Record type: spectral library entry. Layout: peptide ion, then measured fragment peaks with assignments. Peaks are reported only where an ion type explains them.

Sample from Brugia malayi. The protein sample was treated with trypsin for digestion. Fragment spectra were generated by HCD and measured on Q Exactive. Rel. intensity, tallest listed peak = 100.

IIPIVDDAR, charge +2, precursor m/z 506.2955
112.087 4 immonium R-NH3
157.108 2 y1-H2O
158.092 15 y1-NH3
159.076 4 internal-DA-CO
175.119 25 y1
183.149 74 internal-IP-CO
185.165 5 internal-IV-CO
187.071 3 internal-DA
187.108 3 internal-VD-CO
199.180 38 a2
211.144 28 internal-IP
213.160 1 internal-IV
215.103 2 internal-VD
227.175 10 b2
229.129 9 y2-NH3
231.061 4 internal-DD
246.156 100 y2
302.097 2 internal-DDA
310.212 3 internal-PIV
330.129 5 internal-VDD
344.157 3 y3-NH3
361.183 19 y3
393.211 56 y7^2
401.166 1 internal-VDDA
425.239 3 internal-PIVD
449.753 1 y8^2
459.183 2 y4-NH3
476.210 9 y4
540.267 7 internal-PIVDD
558.251 2 y5-NH3
575.278 52 y5
688.362 18 y6
768.390 1 y7-NH3
785.414 57 y7
ID confidence: 99%

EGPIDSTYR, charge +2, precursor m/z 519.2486
102.055 3 a1
112.087 2 immonium R-NH3
136.075 27 immonium Y
158.092 10 y1-NH3
159.076 2 a2
169.060 10 b2-H2O
175.118 25 y1
266.112 28 b3-H2O
321.155 15 y2-NH3
326.170 9 internal-PID
338.180 7 y2
379.196 6 b4-H2O
417.210 2 y7-H2O^2
426.214 36 y7^2
439.228 7 y3
454.726 5 y8^2
494.222 6 b5-H2O
526.260 58 y4
623.276 10 y5-H2O
641.286 100 y5
754.369 18 y6
851.420 6 y7
ID confidence: 99%

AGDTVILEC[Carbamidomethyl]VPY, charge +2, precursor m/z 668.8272
101.071 5 a2
102.055 4 immonium E
129.065 8 b2
133.042 8 immonium C(cam)
136.075 11 immonium Y
173.127 6 internal-TV-CO
182.080 4 y1
183.112 8 internal-TV-H2O
185.164 4 internal-VI-CO
197.127 4 internal-VP
199.070 8 internal-DT-H2O
199.179 6 internal-IL-CO
201.122 7 internal-TV
213.158 4 internal-VI
215.137 6 internal-LE-CO
217.081 4 internal-DT
227.175 6 internal-IL
243.132 5 internal-LE
244.091 5 b3
256.091 7 internal-GDT-H2O
274.103 5 internal-GDT
279.132 100 y2
290.079 4 internal-EC[Carbamidomethyl]
327.127 10 b4-H2O
345.138 6 b4
389.147 3 internal-EC[Carbamidomethyl]V
403.162 6 internal-LEC[Carbamidomethyl]
416.212 3 a5
426.195 11 b5-H2O
444.205 11 b5
502.230 5 internal-LEC[Carbamidomethyl]V
539.279 5 b6-H2O
557.289 7 b6
ID confidence: 99%